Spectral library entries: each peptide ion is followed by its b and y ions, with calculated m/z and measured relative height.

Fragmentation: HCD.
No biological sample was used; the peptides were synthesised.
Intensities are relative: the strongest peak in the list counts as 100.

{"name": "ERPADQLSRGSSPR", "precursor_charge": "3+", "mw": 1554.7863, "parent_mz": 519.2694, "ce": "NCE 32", "mz_values": [175.1190,272.1717,286.1510,494.2701,503.2572,551.7836,569.2678,587.3022,635.8286,642.8182,691.3445,697.3264,810.4105], "intensity_values": [14.0,3.0,15.0,99.0,16.0,5.0,45.0,4.0,100.0,14.0,5.0,10.0,4.0], "assignment": ["y(1)","y(2)","b(2)","y(9)++","y(5)","y(10)++","b(5)","y(11)++","y(12)++","b(12)++","b(13)++","b(6)","b(7)"]}

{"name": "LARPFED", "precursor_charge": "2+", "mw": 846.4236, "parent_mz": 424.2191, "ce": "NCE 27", "mz_values": [134.0448,185.1284,263.0874,293.1790,341.2296,357.7003,507.2086,585.3508,663.3097,714.3933,734.3468], "intensity_values": [100.0,21.0,8.0,8.0,45.0,36.0,17.0,82.0,44.0,99.0,74.0], "assignment": ["y(1)","b(2)","y(2)","b(5)++","b(3)","b(6)++","y(4)","b(5)","y(5)","b(6)","y(6)"]}

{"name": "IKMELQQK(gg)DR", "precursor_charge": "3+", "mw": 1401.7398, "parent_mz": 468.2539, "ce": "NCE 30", "mz_values": [175.1190,242.1863,266.6455,290.1459,308.1804,330.6748,372.2097,373.2268,451.2462,502.2694,515.7675,532.2838,581.2877,615.3535,645.3351,660.3423,743.4120,788.4009,871.4706,901.4850,1030.5276,1161.5681], "intensity_values": [26.0,17.0,3.0,46.0,3.0,4.0,6.0,7.0,13.0,27.0,6.0,71.0,16.0,14.0,77.0,100.0,8.0,30.0,3.0,23.0,12.0,4.0], "assignment": ["y(1)","b(2)","y(3)++","y(2)","b(5)++","y(4)++","b(6)++","b(3)","y(6)++","b(4)","y(7)++","y(3)","y(8)++","b(5)","y(9)++","y(4)","b(6)","y(5)","b(7)","y(6)","y(7)","y(8)"]}

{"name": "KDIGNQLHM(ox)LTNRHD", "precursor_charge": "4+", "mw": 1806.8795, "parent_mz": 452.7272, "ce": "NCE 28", "mz_values": [134.0448,244.1292,264.6425,271.1037,328.6718,347.1628,357.2133,378.1934,384.8575,414.2347,427.2048,451.7111,484.5651,513.2683,520.2405,522.2598,527.2609,528.2776,541.2477,558.9546,560.6021,576.7826,640.8118,642.2954,656.3362,697.8333,726.3441,755.3795,769.3988,902.4149], "intensity_values": [17.9,7.1,7.1,3.6,7.1,10.7,10.7,3.6,3.6,7.1,3.6,17.9,14.3,3.6,96.4,28.6,7.1,14.3,17.9,7.1,21.4,28.6,10.7,10.7,17.9,10.7,100.0,7.1,3.6,3.6], "assignment": ["y(1)","b(2)","b(5)++","y(2)","b(6)++","y(8)+++","b(3)","y(6)++","y(9)+++","b(4)","y(3)","y(7)++","y(12)+++","b(13)+++","y(8)++","y(13)+++","b(9)++","b(5)","y(4)","b(14)+++","y(14)+++","y(9)++","y(10)++","y(5)","b(6)","y(11)++","y(12)++","y(6)","b(13)++","y(7)"]}

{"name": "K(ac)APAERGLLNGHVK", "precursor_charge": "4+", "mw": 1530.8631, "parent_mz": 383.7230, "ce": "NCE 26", "mz_values": [147.1128,220.6344,242.1499,246.1812,334.1979,376.7061,383.2401,419.2507,430.9141,433.2481,440.2616,454.5931,489.7902,554.3045,561.8226,597.3411,645.8675,667.3886,865.4890], "intensity_values": [9.0,1.0,17.0,6.0,1.0,3.0,8.0,8.0,100.0,9.0,6.0,1.0,1.0,11.0,10.0,43.0,7.0,3.0,2.0], "assignment": ["y(1)","y(4)++","b(2)","y(2)","y(6)++","b(7)++","y(3)","y(8)++","y(12)+++","b(8)++","y(4)","y(13)+++","b(9)++","y(5)","y(10)++","y(11)++","y(12)++","y(6)","b(8)"]}

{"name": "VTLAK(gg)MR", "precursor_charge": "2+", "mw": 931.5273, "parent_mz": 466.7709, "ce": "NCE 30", "mz_values": [175.1190,201.1234,306.1594,310.1709,366.7129,417.2367,548.2973,619.3344,732.4185,833.4662], "intensity_values": [14.0,26.0,11.0,3.0,13.0,4.0,29.0,84.0,100.0,45.0], "assignment": ["y(1)","b(2)","y(2)","y(4)++","y(5)++","y(6)++","y(3)","y(4)","y(5)","y(6)"]}

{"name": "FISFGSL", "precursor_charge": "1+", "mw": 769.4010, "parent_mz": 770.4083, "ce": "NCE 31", "mz_values": [132.1019,219.1339,261.1598,276.1554,348.1918,423.2238,510.2558], "intensity_values": [23.0,74.0,100.0,59.0,92.0,30.0,28.0], "assignment": ["y(1)","y(2)","b(2)","y(3)","b(3)","y(4)","y(5)"]}

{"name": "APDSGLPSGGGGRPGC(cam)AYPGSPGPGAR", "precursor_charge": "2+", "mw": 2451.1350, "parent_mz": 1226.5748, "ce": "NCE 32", "mz_values": [175.1190,541.2617,554.3045,795.4108,956.4476,1085.0164,1109.5334,1142.5298,1343.6161], "intensity_values": [8.3,4.2,12.5,12.5,4.2,100.0,8.3,25.0,12.5], "assignment": ["y(1)","b(6)","y(6)","y(9)","y(21)++","y(24)++","b(13)","y(25)++","y(14)"]}